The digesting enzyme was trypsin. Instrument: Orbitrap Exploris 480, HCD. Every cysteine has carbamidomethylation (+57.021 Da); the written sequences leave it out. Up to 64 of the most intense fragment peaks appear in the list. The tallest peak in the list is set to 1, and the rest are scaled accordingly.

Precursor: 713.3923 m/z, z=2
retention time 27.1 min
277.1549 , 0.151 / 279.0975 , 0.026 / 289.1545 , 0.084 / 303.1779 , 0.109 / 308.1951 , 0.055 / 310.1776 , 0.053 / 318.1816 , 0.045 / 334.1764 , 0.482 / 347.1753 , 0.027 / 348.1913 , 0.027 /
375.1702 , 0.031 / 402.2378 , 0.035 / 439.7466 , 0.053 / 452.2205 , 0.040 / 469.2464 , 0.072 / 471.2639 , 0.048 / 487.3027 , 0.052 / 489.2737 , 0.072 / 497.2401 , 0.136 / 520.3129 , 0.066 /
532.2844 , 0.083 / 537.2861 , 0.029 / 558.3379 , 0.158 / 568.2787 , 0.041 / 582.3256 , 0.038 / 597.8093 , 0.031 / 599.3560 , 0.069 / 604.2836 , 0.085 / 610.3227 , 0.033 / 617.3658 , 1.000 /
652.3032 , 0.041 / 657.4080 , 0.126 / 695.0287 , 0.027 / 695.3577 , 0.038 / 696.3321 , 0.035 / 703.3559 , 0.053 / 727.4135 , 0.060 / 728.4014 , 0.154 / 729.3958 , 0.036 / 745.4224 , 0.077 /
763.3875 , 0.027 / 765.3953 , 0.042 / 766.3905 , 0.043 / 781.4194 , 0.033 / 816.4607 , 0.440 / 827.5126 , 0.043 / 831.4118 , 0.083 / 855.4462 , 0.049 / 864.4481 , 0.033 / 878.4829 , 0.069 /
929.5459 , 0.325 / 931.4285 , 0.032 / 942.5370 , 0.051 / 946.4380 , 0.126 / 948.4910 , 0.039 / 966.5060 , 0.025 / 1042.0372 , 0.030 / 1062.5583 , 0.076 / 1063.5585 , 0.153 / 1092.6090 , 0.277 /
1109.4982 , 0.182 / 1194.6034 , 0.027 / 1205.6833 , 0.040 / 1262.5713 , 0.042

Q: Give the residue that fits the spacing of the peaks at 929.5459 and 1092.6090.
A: Measured gap 163.0631 versus residue mass 163.0633: a match to tyrosine (Y).

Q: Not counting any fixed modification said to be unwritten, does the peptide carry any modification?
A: No, none to report.

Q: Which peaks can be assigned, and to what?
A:
310.18  y2 +YK
520.31  y4 +PL
617.37  y5 +P
745.42  y6 +Q
816.46  y7 +A
929.55  y8 +I
1092.61  y9 +Y
1205.68  y10 +L
334.18  b3 +GYL
497.24  b4 +Y
610.32  b5 +I
728.40  y6-17
469.25  a4
582.33  a5
277.15  internal YL
308.20  internal PPL
348.19  internal YIA
471.26  internal PPLY

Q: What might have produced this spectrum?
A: GYLYIAQPPLYK (0.99)
Another precursor seems to contribute: MSGVTAQGQALSGQSFEDNNGLVANVVR, charge 4, m/z 713.10; its peaks: b4 375.17, y5 558.34, y6 657.41, y8 827.51, b10 931.43